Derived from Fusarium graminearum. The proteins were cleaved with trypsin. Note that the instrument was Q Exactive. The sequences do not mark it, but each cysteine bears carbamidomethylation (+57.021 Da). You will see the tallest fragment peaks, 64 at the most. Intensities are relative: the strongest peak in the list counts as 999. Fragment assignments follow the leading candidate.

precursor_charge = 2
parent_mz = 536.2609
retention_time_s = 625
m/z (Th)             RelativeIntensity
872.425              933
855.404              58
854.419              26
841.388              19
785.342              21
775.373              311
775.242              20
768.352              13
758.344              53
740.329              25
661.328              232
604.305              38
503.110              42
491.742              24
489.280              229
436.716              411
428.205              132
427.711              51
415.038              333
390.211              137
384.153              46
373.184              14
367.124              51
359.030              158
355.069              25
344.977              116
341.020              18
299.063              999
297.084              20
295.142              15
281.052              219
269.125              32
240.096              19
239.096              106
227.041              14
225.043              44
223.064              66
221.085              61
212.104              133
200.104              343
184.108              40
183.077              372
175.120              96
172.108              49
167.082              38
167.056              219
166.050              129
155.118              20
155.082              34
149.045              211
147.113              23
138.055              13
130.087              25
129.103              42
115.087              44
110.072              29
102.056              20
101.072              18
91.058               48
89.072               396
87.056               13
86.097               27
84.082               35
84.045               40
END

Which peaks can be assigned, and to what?
84.045 imm(Q-NH3); 87.056 imm(N); 101.072 imm(Q); 172.108 a(2); 175.120 y(1); 183.077 b(2)-NH3; 184.108 internal-PN-CO; 200.104 b(2); 212.104 internal-PN; 269.125 internal-PNG; 373.184 y(3)-NH3; 384.153 internal-PNGD; 390.211 y(3); 427.711 y(8)-H2O^2; 428.205 y(8)-NH3^2; 436.716 y(8)^2; 489.280 y(4); 491.742 y(9)-H2O^2; 604.305 y(5); 661.328 y(6); 758.344 y(7)-NH3; 775.373 y(7); 854.419 y(8)-H2O; 855.404 y(8)-NH3; 872.425 y(8)

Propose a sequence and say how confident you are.
AQPNGDVSQR
Reliability: 0.99